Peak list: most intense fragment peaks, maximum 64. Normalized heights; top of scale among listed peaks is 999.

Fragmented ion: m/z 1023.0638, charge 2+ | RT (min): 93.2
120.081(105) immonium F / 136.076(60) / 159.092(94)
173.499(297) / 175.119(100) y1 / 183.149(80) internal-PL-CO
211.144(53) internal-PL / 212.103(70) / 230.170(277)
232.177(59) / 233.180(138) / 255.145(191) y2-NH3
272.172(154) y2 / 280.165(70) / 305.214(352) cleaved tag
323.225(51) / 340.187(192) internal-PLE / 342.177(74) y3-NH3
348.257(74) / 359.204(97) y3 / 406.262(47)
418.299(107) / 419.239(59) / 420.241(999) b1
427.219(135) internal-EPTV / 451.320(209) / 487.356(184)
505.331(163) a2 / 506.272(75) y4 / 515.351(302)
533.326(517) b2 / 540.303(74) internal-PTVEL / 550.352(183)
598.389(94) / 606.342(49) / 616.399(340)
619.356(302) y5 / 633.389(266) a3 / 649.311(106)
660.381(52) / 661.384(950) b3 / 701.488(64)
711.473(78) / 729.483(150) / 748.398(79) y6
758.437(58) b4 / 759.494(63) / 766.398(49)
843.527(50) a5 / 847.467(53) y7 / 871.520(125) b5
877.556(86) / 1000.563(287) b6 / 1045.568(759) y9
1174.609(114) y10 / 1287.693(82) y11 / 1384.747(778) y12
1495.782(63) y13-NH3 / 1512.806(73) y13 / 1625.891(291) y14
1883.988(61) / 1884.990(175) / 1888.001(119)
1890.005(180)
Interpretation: [+304.2071]-DLQPLEPTVELFSPR [firm, 99%]
Mods: a TMTpro tag on the N-terminus
Molecular formula: C87[13C]7H150N20[15N]2O28
Theoretical neutral mass: 2044.1165 Da
Explained intensity: 66%
Backbone bonds with an ion: 13 of 14
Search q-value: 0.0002
Protein: non-specific serine/threonine protein kinase (Ttbk2, A0A8I6AER0)
Protein positions: 763-777
Organism: Rattus norvegicus
Observed mass: 2044.113 Da

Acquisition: The biological material was derived from Rattus norvegicus. Sample conditions: material: whole brain. Proteolytic enzyme: trypsin. For these measurements the instrument was Orbitrap Fusion and fragmentation was done by HCD.